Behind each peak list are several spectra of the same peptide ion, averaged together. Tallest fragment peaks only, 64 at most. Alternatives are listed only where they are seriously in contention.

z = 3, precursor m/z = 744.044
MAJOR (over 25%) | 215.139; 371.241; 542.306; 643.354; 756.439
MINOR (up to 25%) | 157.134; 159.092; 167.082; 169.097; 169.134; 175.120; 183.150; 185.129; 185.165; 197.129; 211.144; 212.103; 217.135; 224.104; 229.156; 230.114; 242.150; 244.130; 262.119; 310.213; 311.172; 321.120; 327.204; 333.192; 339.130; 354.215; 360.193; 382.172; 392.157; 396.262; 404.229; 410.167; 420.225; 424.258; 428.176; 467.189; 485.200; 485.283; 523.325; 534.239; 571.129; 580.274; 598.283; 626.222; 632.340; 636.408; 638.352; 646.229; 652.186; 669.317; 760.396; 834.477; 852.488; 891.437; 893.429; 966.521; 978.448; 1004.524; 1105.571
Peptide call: ALAALEQGGDAQTIMQDLAWK (strong, 90%)
Modified residues: none | Share of listed intensity explained: 12% | Bond coverage: 9 of 20
Peak assignments:
891.44,y7
185.13,b2
157.13,a2
327.20,b4
333.19,y2
1105.57,y9
159.09,immonium W
760.40,y6
1004.52,y8
404.23,y3
632.34,y5

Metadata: Material from Escherichia coli was analysed. The experiment used HCD for fragmentation.